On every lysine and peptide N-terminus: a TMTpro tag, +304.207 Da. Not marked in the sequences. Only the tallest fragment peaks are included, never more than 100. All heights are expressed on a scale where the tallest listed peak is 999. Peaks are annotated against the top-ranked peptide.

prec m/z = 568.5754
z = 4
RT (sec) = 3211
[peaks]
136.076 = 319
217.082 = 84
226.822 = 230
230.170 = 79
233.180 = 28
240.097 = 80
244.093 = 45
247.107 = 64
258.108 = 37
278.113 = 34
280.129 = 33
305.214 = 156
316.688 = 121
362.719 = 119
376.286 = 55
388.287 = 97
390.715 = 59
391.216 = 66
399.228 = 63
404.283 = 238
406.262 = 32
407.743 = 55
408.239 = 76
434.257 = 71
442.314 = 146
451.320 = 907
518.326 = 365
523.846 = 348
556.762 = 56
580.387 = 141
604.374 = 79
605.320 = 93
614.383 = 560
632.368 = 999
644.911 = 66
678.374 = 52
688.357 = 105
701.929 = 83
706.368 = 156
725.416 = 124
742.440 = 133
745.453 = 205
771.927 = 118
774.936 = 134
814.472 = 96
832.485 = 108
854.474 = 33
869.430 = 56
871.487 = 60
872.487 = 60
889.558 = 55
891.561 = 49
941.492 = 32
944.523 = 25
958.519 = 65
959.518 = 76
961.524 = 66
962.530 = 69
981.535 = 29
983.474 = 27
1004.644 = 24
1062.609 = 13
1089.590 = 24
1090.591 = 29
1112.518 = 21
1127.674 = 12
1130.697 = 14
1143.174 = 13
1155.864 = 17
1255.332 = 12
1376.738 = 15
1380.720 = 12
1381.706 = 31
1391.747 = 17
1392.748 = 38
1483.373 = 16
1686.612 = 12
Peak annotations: 136.076 is imm. Y, 305.214 is whole tag, 406.262 is a1, 434.257 is b1, 442.314 is y2^2+, 451.320 is y1, 523.846 is y3^2+, 580.387 is y4^2+, 605.320 is b3, 644.911 is y5^2+, 678.374 is a4, 688.357 is b4-H2O, 701.929 is y6^2+, 706.368 is b4, 869.430 is b5, 983.474 is b6, 1112.518 is b7
Possible peptides:
#1 ENGTYNEIYKK [99%]
Calculated mass: 2270.2728 Da | Share of listed intensity explained: 33% | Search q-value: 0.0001

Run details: Digestion: trypsin. The mass spectrometer used for acquisition was Orbitrap Fusion Lumos.